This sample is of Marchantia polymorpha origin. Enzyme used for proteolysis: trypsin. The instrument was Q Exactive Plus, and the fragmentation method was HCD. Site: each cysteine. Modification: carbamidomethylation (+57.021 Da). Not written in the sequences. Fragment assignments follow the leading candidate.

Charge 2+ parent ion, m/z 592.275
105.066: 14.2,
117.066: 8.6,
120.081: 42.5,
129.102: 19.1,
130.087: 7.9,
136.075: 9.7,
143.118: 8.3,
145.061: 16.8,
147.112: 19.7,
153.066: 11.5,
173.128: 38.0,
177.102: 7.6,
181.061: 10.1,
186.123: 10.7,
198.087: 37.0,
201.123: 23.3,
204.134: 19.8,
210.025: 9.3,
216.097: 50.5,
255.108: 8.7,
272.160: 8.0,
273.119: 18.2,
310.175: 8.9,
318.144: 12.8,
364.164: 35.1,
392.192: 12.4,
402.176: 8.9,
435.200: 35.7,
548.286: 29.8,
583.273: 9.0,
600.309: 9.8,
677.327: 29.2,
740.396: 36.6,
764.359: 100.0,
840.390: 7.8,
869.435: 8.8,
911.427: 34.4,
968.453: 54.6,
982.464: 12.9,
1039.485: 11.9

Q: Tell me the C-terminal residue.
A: Lysine, written K.

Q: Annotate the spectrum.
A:
  117.066 a2
  120.081 F immonium
  129.102 y1-18
  130.087 y1-17
  145.061 b2
  147.112 y1
  186.123 y2-18
  198.087 b3-18
  204.134 y2
  216.097 b3
  255.108 b4-18
  273.119 b4
  364.164 y3
  402.176 b5-18
  435.200 y4
  548.286 y5
  583.273 prec-18^2+
  677.327 y6
  764.359 y7
  911.427 y8
  968.453 y9
  1039.485 y10

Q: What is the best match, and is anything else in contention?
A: GSAGFSELACGK
How sure: almost certain, 99%

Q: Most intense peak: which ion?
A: At m/z 764.359: y7, corresponding to the last 7 residues (SELACGK), charge 1+.

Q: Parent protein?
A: Short-chain dehydrogenase/reductase SDR (AXG93_4542s1380, A0A176W0M7), residues 190 to 201.

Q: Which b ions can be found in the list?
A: b2, b3 and b4.